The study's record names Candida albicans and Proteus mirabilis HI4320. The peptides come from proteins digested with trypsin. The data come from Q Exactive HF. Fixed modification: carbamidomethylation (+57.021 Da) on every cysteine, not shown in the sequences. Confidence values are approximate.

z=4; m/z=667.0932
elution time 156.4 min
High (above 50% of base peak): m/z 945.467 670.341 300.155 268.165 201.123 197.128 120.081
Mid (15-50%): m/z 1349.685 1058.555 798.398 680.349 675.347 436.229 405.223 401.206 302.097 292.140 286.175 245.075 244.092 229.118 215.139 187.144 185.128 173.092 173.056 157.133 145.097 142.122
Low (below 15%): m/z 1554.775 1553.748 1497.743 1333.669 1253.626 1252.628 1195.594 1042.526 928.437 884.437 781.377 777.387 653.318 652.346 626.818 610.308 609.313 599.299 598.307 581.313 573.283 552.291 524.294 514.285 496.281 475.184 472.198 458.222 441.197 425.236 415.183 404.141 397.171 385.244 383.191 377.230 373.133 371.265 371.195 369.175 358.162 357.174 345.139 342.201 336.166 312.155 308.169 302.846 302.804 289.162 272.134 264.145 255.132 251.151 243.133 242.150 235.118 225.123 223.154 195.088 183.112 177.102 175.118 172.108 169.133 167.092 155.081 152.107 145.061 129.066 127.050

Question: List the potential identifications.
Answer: ITALDLAGDELGFPGHLFQPHFNR
P(correct): 99%

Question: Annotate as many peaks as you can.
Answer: y1 at 175.118, y2 at 289.162, y3 at 436.229, y4 at 573.283, y5 at 670.341, y6 at 798.398, y7 at 945.467, y8 at 1058.555, y9 at 1195.594, y9²⁺ at 598.307, y10 at 1252.628, y10²⁺ at 626.818, y11 at 1349.685, y11²⁺ at 675.347, y13²⁺ at 777.387, y15³⁺ at 599.299, b2 at 215.139, b3 at 286.175, b5 at 514.285, y2-NH3 at 272.134, y5-NH3 at 653.318, y6-NH3 at 781.377, y7-NH3 at 928.437, b2-H2O at 197.128, b3-H2O at 268.165, b5-H2O at 496.281, a2 at 187.144, int. AG at 129.066, int. GD-CO at 145.061, int. TA-CO at 145.097, int. PG at 155.081, int. AL-CO at 157.133, int. GH-CO at 167.092, int. GD at 173.056, int. TA at 173.092, int. AL at 185.128, int. GH at 195.088, int. LD-CO at 201.123, int. HL-CO at 223.154, int. EL-H2O at 225.123, int. LD at 229.118, int. PH at 235.118, int. LAG at 242.150, int. EL at 243.133, int. AGD at 244.092, int. DE at 245.075, int. HL at 251.151, int. PGH at 292.140, int. ALD at 300.155, int. GDE at 302.097, int. GHL at 308.169, int. LDL at 342.201, int. DLAG at 357.174, int. DEL at 358.162, int. AGDE at 373.133, int. PGHL at 405.223, int. GDEL at 415.183, int. PGHLF at 552.291, int. PGHLFQ at 680.349, F immonium at 120.081, y10 M+1 at 1253.626

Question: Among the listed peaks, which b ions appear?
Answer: b2, b3 and b5.